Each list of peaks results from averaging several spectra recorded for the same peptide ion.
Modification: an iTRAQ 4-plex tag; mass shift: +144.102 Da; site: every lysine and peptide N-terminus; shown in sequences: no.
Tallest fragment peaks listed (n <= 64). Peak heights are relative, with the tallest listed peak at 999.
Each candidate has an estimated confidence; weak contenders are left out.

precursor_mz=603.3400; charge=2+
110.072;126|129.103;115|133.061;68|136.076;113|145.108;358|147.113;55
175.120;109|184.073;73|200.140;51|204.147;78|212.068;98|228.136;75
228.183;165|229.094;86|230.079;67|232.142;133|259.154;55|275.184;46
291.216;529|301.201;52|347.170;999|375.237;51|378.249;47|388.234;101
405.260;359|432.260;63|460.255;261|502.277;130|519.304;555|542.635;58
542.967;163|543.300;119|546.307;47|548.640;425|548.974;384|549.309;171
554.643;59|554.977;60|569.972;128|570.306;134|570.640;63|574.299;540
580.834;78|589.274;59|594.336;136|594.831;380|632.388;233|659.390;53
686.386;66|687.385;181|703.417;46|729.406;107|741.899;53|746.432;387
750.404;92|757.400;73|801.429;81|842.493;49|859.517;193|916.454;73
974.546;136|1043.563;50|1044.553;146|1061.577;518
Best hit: SDININNK
Assignment confidence: 99%
Modified residues: only the fixed ones
Molecular formula: C45[13C]6H88N14[15N]2O17
Monoisotopic mass: 1204.6655 Da
Bonds covered: 7 of 7
Order not shown by the fragments: none
Assigned peaks: 145.108 (cleaved tag), 200.140 (IN-CO internal), 204.147 (a1), 228.136 (IN internal), 229.094 (NN internal), 232.142 (b1), 291.216 (y1), 347.170 (b2), 388.234 (y2-NH3), 405.260 (y2), 432.260 (a3), 460.255 (b3), 502.277 (y3-NH3), 519.304 (y3), 546.307 (a4), 574.299 (b4), 594.336 (precursor-H2O++), 594.831 (precursor-NH3++), 632.388 (y4), 659.390 (a5), 687.385 (b5), 729.406 (y5-NH3), 746.432 (y5), 801.429 (b6), 842.493 (y6-NH3), 859.517 (y6), 974.546 (y7)

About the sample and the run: Sample source (organism): Plasmodium falciparum. MS2 fragmentation method: HCD.